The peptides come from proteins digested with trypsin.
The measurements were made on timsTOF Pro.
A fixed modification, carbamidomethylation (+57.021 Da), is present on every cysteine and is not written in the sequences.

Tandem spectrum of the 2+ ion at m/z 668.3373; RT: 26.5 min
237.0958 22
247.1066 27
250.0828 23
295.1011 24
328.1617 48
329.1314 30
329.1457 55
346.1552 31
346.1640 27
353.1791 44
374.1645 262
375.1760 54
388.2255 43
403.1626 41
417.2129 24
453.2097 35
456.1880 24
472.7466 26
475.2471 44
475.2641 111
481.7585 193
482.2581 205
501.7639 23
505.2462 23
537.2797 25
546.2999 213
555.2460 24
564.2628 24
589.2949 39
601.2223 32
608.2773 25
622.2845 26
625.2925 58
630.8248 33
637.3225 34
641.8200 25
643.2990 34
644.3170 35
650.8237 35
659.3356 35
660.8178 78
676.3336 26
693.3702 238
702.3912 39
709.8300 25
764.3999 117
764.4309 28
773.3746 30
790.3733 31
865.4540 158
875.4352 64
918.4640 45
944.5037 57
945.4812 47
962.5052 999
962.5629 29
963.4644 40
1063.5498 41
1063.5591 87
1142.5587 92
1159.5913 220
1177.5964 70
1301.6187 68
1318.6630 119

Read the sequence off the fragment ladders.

Precursor (2+) at m/z 668.3373: neutral mass 1334.660 Da.

y ions: C-terminus first, starting mass water plus a proton (19.018):
y? 388.2255: +369.2077 = a gap (residues unknown)
y? 475.2641: +87.0386 = S
y? 546.2999: +71.0358 = A
y? 693.3702: +147.0703 = F
y? 764.3999: +71.0297 = A
y? 865.4540: +101.0541 = T
y? 962.5052: +97.0512 = P
y? 1063.5498: +101.0446 = T
y? 1177.5964: +114.0466 = N
Step from the last y ion to MH+: 158.07 = perhaps A + S, or G + T (order unknown)

The b-ion series, read from the N-terminus, with a start of 1.007 (one proton):
b? 374.1645: +373.1572 = a gap (residues unknown)
b? 643.2990: +269.1345 = a gap (residues unknown)
b? 790.3733: +147.0743 = F

These steps get as far as <gap 158.07>NTPTAFAS<gap 369.2077>, leaving the gaps open.

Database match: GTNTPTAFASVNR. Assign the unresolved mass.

Gap 158.07 -> GT (158.069)
Gap 369.2077 -> VNR (369.212)
Whole peptide: calculated 1334.658 Da, measured 1334.660.

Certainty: 0.99
Peak identities: b4 at 374.16, y3 at 388.23, int. PTAF at 417.21, b5-H2O at 453.21, y9-H2O^2 at 472.75, y4 at 475.26, y9^2 at 481.76, y9^2 isotope at 482.26, y5 at 546.30, b6-NH3 at 555.25, y11^2 at 589.29, b7-H2O at 625.29, y12-H2O^2 at 630.82, b7 at 643.30, precursor-H2O^2 at 659.34, y6-NH3 at 676.33, y6 at 693.37, y7 at 764.40, b8 at 790.37, y8 at 865.45, y9-H2O at 944.50, y9-NH3 at 945.48, y9 at 962.51, y10 at 1063.55, y11-H2O at 1159.59, y11 at 1177.60